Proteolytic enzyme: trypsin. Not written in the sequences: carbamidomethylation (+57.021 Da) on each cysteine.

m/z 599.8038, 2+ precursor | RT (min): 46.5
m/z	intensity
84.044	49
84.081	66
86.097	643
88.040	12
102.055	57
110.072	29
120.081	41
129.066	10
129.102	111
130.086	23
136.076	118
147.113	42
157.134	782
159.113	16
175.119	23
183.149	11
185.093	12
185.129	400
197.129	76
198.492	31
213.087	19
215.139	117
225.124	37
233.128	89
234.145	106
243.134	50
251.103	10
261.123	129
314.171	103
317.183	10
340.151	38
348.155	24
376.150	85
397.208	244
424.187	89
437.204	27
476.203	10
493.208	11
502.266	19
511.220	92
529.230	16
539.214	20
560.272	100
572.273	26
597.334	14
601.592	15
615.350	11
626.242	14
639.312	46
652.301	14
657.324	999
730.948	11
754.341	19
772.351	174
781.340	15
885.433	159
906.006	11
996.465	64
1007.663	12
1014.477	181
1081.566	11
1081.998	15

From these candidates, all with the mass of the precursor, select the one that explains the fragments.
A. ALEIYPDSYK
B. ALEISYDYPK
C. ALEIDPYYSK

Candidate C, ALEIDPYYSK.

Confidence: 99%
Explained peaks:
ion	m/z
y5	657.32
a2	157.13
imm(L/I)	86.10
b2	185.13
y3	397.21
y8	1014.48
y6	772.35
y7	885.43
int(PY)	261.12
imm(Y)	136.08
int(LE-CO)	215.14
y1-H2O	129.10
y2	234.15
b3	314.17
y4	560.27
int(PYYS)	511.22
int(PYY)	424.19
int(PY-CO)	233.13
int(DPY)	376.15
imm(K-NH3)	84.08
y8-H2O	996.47
imm(E)	102.06
int(LE)	243.13
imm(E-H2O)	84.04
y5-H2O	639.31
y1	147.11
int(LE-H2O)	225.12
y1-NH3	130.09
int(DPYY)	539.21
int(DP)	213.09
y6-H2O	754.34
int(DP-CO)	185.09
imm(D)	88.04
int(YS)	251.10